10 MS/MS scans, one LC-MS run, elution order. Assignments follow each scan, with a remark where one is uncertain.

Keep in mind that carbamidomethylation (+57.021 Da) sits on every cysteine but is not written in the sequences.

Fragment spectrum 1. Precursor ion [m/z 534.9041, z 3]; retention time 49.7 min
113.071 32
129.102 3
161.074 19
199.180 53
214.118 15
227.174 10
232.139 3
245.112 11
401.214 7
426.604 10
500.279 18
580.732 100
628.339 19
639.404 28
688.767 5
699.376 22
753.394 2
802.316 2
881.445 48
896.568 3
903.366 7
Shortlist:
1. IITDPCTSCHGEGR, very likely
Peak annotations: y2 +GR 232.139 | y7 802.316 | y8 +T 903.366 | y10^2 +PC 580.732 | y12^2 +TD 688.767 | b2 +II 227.174 | a2 199.180

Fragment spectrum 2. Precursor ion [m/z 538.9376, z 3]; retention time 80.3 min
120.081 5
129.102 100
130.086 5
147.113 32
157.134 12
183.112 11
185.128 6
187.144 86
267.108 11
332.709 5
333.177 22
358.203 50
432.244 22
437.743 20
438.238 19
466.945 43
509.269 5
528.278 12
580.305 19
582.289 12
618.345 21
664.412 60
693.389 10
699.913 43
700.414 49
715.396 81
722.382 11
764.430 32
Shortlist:
1. QITANAGDEPSVVADK, very likely
Peak annotations: y1 +K 147.113 | y3 +AD 333.177 | y4 +V 432.244 | y6 +SV 618.345 | y7 +P 715.396 | y7^2 358.203 | b5 528.278 | y1-H2O 129.102 | y1-NH3 130.086 | b6-NH3 582.289

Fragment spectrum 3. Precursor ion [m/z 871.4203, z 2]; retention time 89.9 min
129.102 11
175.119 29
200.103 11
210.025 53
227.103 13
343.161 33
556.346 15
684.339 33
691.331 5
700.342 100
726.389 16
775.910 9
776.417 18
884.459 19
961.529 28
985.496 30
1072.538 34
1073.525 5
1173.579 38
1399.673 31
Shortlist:
1. LGGDPETSTSISGDLHR, likely
2. LGGDPETSTSLSGDLHR, long shot
Peak annotations (top candidate): y1 +R 175.119 | y6 684.339 | y8 +SI 884.459 | y9 +T 985.496 | y10 +S 1072.538 | y11 +T 1173.579 | y13 +PE 1399.673 | y13^2 700.342 | b4 343.161 | y13-H2O^2 691.331 | int. PE 227.103

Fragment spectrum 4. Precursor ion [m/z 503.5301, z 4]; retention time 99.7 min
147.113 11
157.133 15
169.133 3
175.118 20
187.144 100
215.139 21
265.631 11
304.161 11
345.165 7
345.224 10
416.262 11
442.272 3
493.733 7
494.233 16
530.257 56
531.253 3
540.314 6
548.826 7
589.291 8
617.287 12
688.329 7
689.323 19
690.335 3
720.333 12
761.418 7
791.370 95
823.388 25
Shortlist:
1. RAELKATIVNLNASPEER, very likely
Peak annotations: y1 +R 175.118 | y2 +E 304.161 | y4 +PE 530.257 | y4^2 265.631 | y5 +S 617.287 | y6 +A 688.329 | b8^2 442.272 | b10^2 +VN 548.826 | b10-NH3^2 540.314

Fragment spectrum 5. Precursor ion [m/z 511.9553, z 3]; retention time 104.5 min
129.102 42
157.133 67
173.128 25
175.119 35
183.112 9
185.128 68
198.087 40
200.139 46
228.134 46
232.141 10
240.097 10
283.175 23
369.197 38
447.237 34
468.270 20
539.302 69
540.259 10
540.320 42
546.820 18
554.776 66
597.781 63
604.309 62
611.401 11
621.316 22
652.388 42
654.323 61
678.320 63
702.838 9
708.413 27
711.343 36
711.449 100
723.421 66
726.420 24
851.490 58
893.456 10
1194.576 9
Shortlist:
1. IAEQAGIQALAVHGR, near certain
Peak annotations: y1 +R 175.119 | y2 +G 232.141 | y3 +H 369.197 | y4 +V 468.270 | y5 +A 539.302 | y6 +L 652.388 | y7 +A 723.421 | y8 +Q 851.490 | y11^2 +AGI 546.820 | b2 +IA 185.128 | a2 157.133

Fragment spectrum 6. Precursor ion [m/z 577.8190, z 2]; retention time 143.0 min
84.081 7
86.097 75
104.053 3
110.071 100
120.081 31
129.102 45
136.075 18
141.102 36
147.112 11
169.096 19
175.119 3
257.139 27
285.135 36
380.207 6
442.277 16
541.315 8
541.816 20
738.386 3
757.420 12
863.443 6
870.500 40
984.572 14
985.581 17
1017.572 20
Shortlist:
1. HFLSLDGLPR, near certain
Peak annotations: y1 +R 175.119 | y4 +GLP 442.277 | y7 +SLD 757.420 | y8 +L 870.500 | y9 +F 1017.572 | b2 +HF 285.135 | b3-H2O 380.207 | a2 257.139 | imm(L/I) 86.097 | imm(H) 110.071 | imm(F) 120.081

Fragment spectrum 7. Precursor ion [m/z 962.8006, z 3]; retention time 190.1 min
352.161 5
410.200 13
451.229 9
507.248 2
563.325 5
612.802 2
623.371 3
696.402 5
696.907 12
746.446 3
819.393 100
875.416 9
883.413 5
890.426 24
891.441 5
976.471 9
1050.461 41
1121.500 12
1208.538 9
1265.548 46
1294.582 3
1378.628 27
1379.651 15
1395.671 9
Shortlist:
1. GNPTVEADVLLDNGIIGSACAPSGASTGSR, very likely
Peak annotations: y5 507.248 | y9 819.393 | y9^2 410.200 | y10 +A 890.426 | y11 +C 1050.461 | y12 +A 1121.500 | y13 +S 1208.538 | y14 +G 1265.548 | y15 +I 1378.628 | b9 883.413 | b14 1395.671 | b4-H2O 352.161 | b5-H2O 451.229

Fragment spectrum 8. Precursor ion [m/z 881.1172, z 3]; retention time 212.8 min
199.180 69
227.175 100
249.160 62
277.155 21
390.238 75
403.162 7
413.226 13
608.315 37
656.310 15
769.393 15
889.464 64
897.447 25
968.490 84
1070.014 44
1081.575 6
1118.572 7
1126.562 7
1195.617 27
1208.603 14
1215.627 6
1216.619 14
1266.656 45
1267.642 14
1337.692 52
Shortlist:
1. ILYISCNPETLAANIAQLQDTHR, near certain
Peak annotations: y3 +THR 413.226 | y5 +QD 656.310 | y6 +L 769.393 | y7 +Q 897.447 | y8 +A 968.490 | y9 +I 1081.575 | y10 +N 1195.617 | y11 +A 1266.656 | y12 +A 1337.692 | y16^2 889.464 | y19^2 +SCN 1070.014 | y20^2 +I 1126.562 | b2 +IL 227.175 | b3 +Y 390.238 | a2 199.180 | int. LY-CO 249.160 | int. LY 277.155

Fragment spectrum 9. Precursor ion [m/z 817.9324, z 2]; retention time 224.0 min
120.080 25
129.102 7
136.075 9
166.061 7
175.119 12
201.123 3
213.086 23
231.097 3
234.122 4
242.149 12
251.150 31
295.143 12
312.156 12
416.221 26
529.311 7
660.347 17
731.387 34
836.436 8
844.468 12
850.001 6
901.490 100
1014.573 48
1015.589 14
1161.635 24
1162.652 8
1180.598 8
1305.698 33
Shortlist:
1. ETVGSFLGLAMIGSPR, near certain
Peak annotations: y1 +R 175.119 | y4 +GSP 416.221 | y5 +I 529.311 | y6 +M 660.347 | y7 +A 731.387 | y8 +L 844.468 | y9 +G 901.490 | y10 +L 1014.573 | y11 +F 1161.635 | y13 +GS 1305.698 | b2 +ET 231.097 | b2-H2O 213.086 | b3-H2O 312.156 | int. TV 201.123 | int. GLA 242.149 | imm(F) 120.080

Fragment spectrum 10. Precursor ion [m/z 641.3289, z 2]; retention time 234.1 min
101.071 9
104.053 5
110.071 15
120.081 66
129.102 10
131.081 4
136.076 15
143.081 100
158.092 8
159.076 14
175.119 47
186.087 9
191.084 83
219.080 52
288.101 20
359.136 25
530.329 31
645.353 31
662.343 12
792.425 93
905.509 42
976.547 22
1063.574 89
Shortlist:
1. SMSALFDLLER, near certain
Peak annotations: y1 +R 175.119 | y4 +LLE 530.329 | y5 +D 645.353 | y6 +F 792.425 | y7 +L 905.509 | y8 +A 976.547 | y9 +S 1063.574 | b2 +SM 219.080 | y1-NH3 158.092 | b3-H2O 288.101 | b4-H2O 359.136 | a2 191.084 | int. SA-CO 131.081 | int. SA 159.076 | imm(M) 104.053 | imm(F) 120.081

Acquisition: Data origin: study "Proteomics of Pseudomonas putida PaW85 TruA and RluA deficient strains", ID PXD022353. Taxon: Pseudomonas putida KT2440. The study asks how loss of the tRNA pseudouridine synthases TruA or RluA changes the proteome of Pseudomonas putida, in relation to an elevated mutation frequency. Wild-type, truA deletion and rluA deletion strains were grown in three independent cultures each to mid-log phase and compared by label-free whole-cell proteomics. Sample conditions: strain: PaW85 (KT2440 isogenic); material: whole cells; genotype: wild type; medium: M9 glucose + casamino acids; time: mid-log phase. Digest: trypsin. MS instrument: LTQ Orbitrap XL.